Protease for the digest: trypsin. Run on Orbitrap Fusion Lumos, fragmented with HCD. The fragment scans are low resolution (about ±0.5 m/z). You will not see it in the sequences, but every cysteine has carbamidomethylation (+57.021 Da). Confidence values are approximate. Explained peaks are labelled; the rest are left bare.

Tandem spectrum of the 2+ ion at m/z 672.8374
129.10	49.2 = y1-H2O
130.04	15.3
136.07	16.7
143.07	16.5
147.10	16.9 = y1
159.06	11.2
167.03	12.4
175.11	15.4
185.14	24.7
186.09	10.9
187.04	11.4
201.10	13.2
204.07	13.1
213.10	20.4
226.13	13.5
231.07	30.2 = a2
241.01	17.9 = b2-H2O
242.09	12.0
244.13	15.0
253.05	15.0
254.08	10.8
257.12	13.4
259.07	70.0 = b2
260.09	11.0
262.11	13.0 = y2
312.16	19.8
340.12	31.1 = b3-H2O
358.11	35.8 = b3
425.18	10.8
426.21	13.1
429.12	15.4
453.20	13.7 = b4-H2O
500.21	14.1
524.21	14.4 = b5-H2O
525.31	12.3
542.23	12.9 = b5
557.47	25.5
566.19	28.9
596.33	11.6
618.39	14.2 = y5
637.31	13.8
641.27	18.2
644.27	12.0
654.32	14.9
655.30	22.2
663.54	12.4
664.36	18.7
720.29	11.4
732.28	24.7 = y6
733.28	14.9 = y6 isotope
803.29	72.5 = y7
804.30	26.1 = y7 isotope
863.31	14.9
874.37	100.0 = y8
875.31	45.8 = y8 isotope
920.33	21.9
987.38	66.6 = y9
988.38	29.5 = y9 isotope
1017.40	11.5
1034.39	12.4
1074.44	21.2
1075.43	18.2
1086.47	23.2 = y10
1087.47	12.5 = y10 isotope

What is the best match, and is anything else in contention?
#1 EEVLAANNEIDK: almost certain

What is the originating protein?
Uncharacterized protein (A0A913XCH2), residues 1752 to 1763; number of other genes with the same peptide: 1.